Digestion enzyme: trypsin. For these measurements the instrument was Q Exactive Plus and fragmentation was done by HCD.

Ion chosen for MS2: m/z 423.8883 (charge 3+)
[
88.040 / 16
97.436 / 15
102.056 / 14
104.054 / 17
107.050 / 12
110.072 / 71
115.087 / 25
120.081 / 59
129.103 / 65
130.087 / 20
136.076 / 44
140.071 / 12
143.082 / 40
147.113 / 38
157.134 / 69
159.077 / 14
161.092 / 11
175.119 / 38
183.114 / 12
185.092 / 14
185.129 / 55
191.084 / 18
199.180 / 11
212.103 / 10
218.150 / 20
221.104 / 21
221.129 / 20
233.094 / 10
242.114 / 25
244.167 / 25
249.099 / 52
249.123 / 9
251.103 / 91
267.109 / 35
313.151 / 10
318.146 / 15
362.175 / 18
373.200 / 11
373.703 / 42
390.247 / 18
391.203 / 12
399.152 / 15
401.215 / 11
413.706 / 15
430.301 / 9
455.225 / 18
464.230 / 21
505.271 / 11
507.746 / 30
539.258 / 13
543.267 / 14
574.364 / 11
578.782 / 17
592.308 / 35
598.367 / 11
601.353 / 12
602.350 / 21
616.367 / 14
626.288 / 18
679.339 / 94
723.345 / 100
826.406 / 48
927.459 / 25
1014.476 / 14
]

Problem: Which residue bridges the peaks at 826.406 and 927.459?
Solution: The gap is 101.053, which matches threonine (T), residue mass 101.048.

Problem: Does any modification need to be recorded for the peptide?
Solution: No modifications to list.

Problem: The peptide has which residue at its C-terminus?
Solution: Arginine (R).

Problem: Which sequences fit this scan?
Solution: IAASTFSSDSKR (99%)

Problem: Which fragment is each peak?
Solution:
y6: 679.339
a2: 157.134
imm. F: 120.081
b2: 185.129
y7: 826.406
y1: 175.119
y5: 592.308
y9^2: 507.746
y8: 927.459
y8^2: 464.230
y3: 390.247
y8-H2O^2: 455.225
y11^2: 578.782
imm. D: 88.040
y7^2: 413.706
y10^2: 543.267
y9: 1014.476
b11-H2O^2: 539.258
y4: 505.271

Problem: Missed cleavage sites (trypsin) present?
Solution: Missed sites: 1, after K11.